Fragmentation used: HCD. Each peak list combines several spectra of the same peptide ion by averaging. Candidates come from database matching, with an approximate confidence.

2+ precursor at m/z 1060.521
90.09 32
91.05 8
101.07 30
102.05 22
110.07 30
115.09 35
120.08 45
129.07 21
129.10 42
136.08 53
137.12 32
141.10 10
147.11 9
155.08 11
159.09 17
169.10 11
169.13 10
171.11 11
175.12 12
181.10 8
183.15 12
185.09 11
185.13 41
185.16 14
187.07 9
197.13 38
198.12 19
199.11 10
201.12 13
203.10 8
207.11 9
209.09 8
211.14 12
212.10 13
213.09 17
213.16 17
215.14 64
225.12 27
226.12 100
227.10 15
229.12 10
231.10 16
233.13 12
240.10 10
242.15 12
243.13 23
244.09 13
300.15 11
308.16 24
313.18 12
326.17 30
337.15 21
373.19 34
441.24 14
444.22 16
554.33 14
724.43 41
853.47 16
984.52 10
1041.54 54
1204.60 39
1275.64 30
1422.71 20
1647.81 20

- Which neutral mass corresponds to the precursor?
  Take the m/z, subtract 1.00728, multiply what remains by 2, and you get 2119.027 Da.

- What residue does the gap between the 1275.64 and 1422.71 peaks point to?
  With a residue mass of 147.07, phenylalanine (F) matches the gap of 147.07.

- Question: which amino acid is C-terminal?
  R (arginine).

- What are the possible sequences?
  EITEPQFAYGMEGLLQQR(+10.01) (firm, 99%)

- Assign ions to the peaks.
  185.13 y1, 313.18 y2, 441.24 y3, 554.33 y4, 724.43 y6, 853.47 y7, 984.52 y8, 1041.54 y9, 1204.60 y10, 1275.64 y11, 1422.71 y12, 1647.81 y14, 243.13 b2, 225.12 b2-H2O, 326.17 b3-H2O, 102.05 a1, 215.14 a2, 171.11 int GL, 187.07 int EG, 198.12 int PQ-CO, 199.11 int EP-CO, 203.10 int TE-CO, 209.09 int EP-H2O, 213.09 int TE-H2O, 226.12 int PQ, 227.10 int EP, 231.10 int TE, 242.15 int LQ, 300.15 int EGL, 373.19 int PQF, 444.22 int PQFA, 101.07 imm(Q), 120.08 imm(F), 136.08 imm(Y)

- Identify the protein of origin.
  Glycogen synthase (glgA, P0A6U8), residues 218 to 235.

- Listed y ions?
  y1, y2, y3, y4, y6, y7, y8, y9, y10, y11, y12 and y14.

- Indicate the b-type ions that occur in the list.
  b2.